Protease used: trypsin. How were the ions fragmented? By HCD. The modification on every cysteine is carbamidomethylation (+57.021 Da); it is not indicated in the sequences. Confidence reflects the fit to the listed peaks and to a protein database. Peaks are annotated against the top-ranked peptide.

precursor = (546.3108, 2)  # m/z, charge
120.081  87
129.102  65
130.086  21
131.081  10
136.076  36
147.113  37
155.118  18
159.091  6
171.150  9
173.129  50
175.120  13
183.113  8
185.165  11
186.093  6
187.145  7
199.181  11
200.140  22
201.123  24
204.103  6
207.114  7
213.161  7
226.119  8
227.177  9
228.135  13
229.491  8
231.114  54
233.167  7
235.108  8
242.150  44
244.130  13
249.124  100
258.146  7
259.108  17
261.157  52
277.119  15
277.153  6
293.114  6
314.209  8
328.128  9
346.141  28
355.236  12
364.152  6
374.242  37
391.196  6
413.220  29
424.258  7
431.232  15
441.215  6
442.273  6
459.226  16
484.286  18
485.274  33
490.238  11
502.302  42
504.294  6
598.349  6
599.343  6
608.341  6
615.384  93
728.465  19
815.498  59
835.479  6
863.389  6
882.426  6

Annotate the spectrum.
{"imm. F": 120.081, "y1-H2O": 129.102, "y1-NH3": 130.086, "y1": 147.113, "internal-SI-CO": 173.129, "internal-SI-H2O": 183.113, "internal-II-CO": 199.181, "internal-LN-CO": 200.140, "internal-SI": 201.123, "internal-FS-CO": 207.114, "internal-II": 227.177, "internal-LN": 228.135, "internal-FS": 235.108, "internal-IQ": 242.150, "y2-NH3": 244.130, "a2": 249.124, "b2-H2O": 259.108, "y2": 261.157, "b2": 277.119, "internal-SII": 314.209, "b3-H2O": 346.141, "internal-IIQ": 355.236, "b3": 364.152, "y3": 374.242, "b4-H2O": 459.226, "y4-H2O": 484.286, "y4-NH3": 485.274, "y4": 502.302, "y5-NH3": 598.349, "y5": 615.384, "y6": 728.465, "y7": 815.498}

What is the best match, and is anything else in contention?
#1 EFSIIQLNK, probability 99%